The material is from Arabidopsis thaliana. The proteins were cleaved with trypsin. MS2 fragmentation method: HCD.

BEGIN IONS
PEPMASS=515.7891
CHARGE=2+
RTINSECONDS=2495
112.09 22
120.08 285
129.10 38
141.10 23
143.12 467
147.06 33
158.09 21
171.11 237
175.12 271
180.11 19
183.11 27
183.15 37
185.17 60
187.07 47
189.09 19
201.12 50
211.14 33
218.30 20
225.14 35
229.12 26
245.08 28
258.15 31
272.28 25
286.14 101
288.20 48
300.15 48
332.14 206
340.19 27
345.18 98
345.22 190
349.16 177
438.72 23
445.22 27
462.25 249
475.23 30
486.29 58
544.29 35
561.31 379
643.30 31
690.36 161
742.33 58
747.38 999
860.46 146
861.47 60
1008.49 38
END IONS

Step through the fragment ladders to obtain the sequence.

Charge 2+ and m/z 515.7891 put the neutral mass of the precursor at 1029.564 Da.

y ladder, read from the C-terminal end, beginning with water plus a proton (19.018):
y1 175.12: +156.10 = R
y? 349.16: +174.04 = a gap, left open
y? 462.25: +113.09 = L/I
y? 561.31: +99.06 = V
y? 690.36: +129.05 = E
y? 747.38: +57.02 = G
y? 860.46: +113.08 = L/I
From: last y ion; to: whole peptide (MH+); difference: 170.11 = tentatively A + V, or G + L/I, order unknown

That gives <gap 170.11>LGEVL<gap 174.04>R; these steps do not settle the rest. L = Leu or Ile.

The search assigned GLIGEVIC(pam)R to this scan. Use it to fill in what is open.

170.11: GL, 170.106 by calculation
174.04: C(pam), 174.046 by calculation
Its calculated mass is 1029.564 Da, and the precursor gives 1029.564.

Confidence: probable
Ion assignments: 112.09 = imm(R-NH3) | 143.12 = a2 | 158.09 = y1-NH3 | 171.11 = b2 | 175.12 = y1 | 187.07 = int. GE | 201.12 = int. EV-CO | 229.12 = int. EV | 286.14 = int. GEV | 300.15 = int. IGE | 332.14 = y2-NH3 | 349.16 = y2 | 445.22 = y3-NH3 | 462.25 = y3 | 544.29 = y4-NH3 | 561.31 = y4 | 690.36 = y5 | 747.38 = y6 | 860.46 = y7